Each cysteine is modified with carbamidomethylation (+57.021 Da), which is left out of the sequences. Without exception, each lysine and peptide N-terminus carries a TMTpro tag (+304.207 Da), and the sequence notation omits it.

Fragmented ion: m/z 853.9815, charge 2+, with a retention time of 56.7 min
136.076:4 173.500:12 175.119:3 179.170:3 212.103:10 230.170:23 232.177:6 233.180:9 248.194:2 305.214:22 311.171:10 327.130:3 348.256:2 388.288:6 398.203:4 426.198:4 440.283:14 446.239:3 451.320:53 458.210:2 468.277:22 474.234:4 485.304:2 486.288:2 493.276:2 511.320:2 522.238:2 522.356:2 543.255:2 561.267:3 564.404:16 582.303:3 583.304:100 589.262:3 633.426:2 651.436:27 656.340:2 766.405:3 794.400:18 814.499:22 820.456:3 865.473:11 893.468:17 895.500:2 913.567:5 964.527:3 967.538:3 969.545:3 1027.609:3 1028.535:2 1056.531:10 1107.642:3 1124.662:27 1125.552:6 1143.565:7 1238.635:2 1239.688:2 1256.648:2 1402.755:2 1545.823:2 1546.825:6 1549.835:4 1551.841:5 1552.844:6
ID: YDPNVYSIK
Reliability: 0.99
PTMs: only the fixed ones | Formula: C67[13C]14H125N13[15N]4O22 | Intensity explained: 77% | Backbone bonds with an ion: 8 of 8 | Order not shown by the fragments: none
Peak labels: 451.320 is y1; 564.404 is y2; 651.436 is y3; 814.499 is y4; 913.567 is y5; 1027.609 is y6; 1124.662 is y7; 1239.688 is y8; 468.277 is b1; 583.304 is b2; 794.400 is b4; 893.468 is b5; 1056.531 is b6; 1143.565 is b7; 1256.648 is b8; 633.426 is y3-H2O; 1107.642 is y7-NH3; 1125.552 is b7-H2O; 1238.635 is b8-H2O; 440.283 is a1; 766.405 is a4; 865.473 is a5; 1028.535 is a6; 212.103 is PN internal; 311.171 is PNV internal; 327.130 is DPN internal; 426.198 is DPNV internal; 474.234 is PNVY internal; 561.267 is PNVYS internal; 136.076 is imm(Y); 305.214 is intact tag

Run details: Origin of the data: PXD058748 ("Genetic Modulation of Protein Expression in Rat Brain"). The sample was sourced from Rattus norvegicus. The sample: material: whole brain. Protease used: trypsin. Instrument = Orbitrap Fusion; fragmentation = HCD.